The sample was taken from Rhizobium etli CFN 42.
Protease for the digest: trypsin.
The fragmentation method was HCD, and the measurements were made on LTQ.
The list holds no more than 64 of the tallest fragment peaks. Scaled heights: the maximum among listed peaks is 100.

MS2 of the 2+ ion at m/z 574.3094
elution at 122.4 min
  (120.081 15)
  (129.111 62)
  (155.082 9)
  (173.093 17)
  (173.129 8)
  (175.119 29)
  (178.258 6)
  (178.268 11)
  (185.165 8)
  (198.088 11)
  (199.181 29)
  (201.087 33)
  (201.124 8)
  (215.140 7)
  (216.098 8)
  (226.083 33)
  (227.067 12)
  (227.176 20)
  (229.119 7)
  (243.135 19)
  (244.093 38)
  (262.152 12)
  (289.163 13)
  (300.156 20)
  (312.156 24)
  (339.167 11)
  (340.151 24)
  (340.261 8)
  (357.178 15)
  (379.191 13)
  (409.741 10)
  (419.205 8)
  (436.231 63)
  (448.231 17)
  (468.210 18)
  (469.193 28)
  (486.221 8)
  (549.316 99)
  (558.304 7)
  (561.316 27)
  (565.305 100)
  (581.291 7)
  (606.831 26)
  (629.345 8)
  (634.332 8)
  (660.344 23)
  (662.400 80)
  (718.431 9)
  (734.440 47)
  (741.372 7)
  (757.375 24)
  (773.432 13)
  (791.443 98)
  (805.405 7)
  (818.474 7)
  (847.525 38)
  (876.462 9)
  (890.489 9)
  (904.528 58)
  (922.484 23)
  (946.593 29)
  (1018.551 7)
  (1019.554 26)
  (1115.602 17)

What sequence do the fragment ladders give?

The 2+ precursor at m/z 574.3094 corresponds to a neutral mass of 1146.604 Da.

Starting from water plus a proton (19.018), the y series reads from the C-terminus:
y1 175.119: +156.101 = R
y2 289.163: +114.044 = N
y3 436.231: +147.068 = F
y4 549.316: +113.085 = L/I
y5 662.400: +113.084 = L/I
y6 791.443: +129.043 = E
y7 904.528: +113.085 = L/I
y8 1019.554: +115.026 = D
Mass difference, last y ion to MH+: 128.06 = Q

From a start of one proton (1.007), the b ions read from the N-terminal end:
b2 244.093: +243.086 = perhaps D + Q, or E + N, or G + W (order unknown)
b3 357.178: +113.085 = L/I
b4 486.221: +129.043 = E

Answer: the peptide is QDIEIIFNR, with calculated mass 1146.603 Da. The masses do not tell L from I, so that choice is not read from the ladders.

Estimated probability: 0.99
Identified fragments:
mz,ion
565.31,precursor-H2O²⁺
549.32,y4
791.44,y6
662.40,y5
436.23,y3
904.53,y7
244.09,b2
226.08,b2-H2O
199.18,int(II-CO)
175.12,y1
469.19,b4-NH3
1019.55,y8
340.15,b3-NH3
227.18,int(II)
243.14,int(IE)
468.21,b4-H2O
357.18,b3
120.08,imm(F)
289.16,y2
773.43,y6-H2O
227.07,b2-NH3
339.17,b3-H2O
419.21,y3-NH3
201.12,int(DI-CO)
486.22,b4
216.10,a2
215.14,int(IE-CO)
229.12,int(DI)
581.29,b5-H2O